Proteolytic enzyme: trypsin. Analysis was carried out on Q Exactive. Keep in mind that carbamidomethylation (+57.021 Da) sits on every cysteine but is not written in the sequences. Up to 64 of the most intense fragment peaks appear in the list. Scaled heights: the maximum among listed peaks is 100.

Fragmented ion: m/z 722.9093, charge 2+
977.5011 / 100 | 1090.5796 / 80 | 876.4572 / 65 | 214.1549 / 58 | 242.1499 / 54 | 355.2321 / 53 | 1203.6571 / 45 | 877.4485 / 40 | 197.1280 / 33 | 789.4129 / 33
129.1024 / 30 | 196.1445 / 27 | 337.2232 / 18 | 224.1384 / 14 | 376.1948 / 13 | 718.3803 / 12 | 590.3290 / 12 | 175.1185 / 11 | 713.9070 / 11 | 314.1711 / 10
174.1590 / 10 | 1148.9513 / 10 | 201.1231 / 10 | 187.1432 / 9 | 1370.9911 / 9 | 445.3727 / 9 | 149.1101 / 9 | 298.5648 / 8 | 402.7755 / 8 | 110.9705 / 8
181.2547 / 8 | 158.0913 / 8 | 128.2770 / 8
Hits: {"QILLTSAQTLSNR": "99%"}
Mods: none
Elemental formula: C61H109N19O21
Theoretical neutral mass: 1443.8045 Da
Residues the ladder does not order: Q1-I2, T9-L10, S11-N12
Peak annotations:
  158.0913 y1-NH3
  175.1185 y1
  201.1231 int LS
  214.1549 a2
  224.1384 b2-H2O
  242.1499 b2
  337.2232 b3-H2O
  355.2321 b3
  376.1948 y3
  590.3290 y5
  713.9070 parent-H2O^2+
  718.3803 y6
  789.4129 y7
  876.4572 y8
  977.5011 y9
  1090.5796 y10
  1203.6571 y11